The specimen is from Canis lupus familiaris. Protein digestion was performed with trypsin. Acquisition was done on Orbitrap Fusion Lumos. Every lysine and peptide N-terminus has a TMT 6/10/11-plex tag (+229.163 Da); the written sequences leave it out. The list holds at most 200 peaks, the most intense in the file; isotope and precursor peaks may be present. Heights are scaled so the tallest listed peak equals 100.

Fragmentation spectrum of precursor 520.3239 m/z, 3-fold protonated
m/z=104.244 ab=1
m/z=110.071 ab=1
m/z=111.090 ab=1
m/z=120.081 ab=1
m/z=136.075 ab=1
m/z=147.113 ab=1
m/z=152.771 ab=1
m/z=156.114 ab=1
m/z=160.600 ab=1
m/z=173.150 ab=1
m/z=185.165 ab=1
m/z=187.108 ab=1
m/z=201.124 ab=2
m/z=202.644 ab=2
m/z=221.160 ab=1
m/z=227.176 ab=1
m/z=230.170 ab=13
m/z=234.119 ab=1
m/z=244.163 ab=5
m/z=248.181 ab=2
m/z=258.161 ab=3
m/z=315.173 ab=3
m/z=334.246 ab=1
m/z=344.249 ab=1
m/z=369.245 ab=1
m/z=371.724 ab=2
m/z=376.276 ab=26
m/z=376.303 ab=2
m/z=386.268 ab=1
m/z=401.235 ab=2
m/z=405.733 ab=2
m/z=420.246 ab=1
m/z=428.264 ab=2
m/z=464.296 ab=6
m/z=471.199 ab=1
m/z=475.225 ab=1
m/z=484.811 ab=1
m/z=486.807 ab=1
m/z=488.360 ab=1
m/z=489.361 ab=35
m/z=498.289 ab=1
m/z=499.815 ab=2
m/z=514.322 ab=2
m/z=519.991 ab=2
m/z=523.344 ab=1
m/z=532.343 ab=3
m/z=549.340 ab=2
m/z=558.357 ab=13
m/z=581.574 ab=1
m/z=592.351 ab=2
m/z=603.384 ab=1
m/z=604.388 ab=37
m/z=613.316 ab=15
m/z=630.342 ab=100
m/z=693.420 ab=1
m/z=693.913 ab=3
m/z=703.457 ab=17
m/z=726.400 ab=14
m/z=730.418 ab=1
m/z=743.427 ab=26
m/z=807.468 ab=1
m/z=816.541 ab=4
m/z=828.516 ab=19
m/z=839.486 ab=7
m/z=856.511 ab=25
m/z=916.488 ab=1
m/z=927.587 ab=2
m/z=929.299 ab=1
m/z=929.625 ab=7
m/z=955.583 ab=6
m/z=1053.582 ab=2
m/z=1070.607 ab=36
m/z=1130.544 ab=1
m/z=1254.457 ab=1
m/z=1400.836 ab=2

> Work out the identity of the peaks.
376.276 y1, 489.361 y2, 604.388 y3, 703.457 y4, 816.541 y5, 929.625 y6, 386.268 b1, 258.161 b2 2+, 630.342 b3, 743.427 b4, 856.511 b5, 955.583 b6, 1070.607 b7, 592.351 b8 2+, 498.289 b2-NH3, 613.316 b3-NH3, 726.400 b4-NH3, 839.486 b5-NH3, 420.246 b5-NH3 2+, 1053.582 b7-NH3, 828.516 a5, 927.587 a6, 514.322 precursor-H2O 3+, 227.176 int LL, 230.170 whole tag

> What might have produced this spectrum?
1. REDLLVDLK (99%)

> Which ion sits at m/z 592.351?
For m/z 592.351, the assignment is b8 2+: the first 8 residues (REDLLVDL), charge 2+.

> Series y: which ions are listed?
y1, y2, y3, y4, y5 and y6.

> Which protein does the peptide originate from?
Nesprin-2 (SYNE2, A0A8C0PFU1), residues 4054 to 4062.